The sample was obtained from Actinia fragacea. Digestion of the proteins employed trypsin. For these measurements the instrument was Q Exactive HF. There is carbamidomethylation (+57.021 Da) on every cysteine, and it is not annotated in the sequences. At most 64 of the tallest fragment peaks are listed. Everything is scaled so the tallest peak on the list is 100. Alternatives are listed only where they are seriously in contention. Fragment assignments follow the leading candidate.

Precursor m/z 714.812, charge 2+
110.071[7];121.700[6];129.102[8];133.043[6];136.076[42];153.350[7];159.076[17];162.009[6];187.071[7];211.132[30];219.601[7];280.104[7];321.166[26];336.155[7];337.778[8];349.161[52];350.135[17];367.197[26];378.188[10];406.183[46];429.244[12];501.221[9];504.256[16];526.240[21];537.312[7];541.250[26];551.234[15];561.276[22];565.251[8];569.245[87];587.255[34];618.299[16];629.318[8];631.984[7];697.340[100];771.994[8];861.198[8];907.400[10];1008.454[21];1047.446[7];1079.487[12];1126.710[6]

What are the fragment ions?
501.221  y(4)
629.318  y(5) +K
907.400  y(7) +YD
1008.454  y(8) +T
1079.487  y(9) +A
187.071  b(2) +DA
350.135  b(3) +Y
129.102  y(1)-H2O
1047.446  b(9)-H2O
159.076  a(2)
110.071  immonium H
133.043  immonium C(cam)
136.076  immonium Y

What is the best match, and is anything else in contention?
DAYATYDKHGCK
Certainty: secure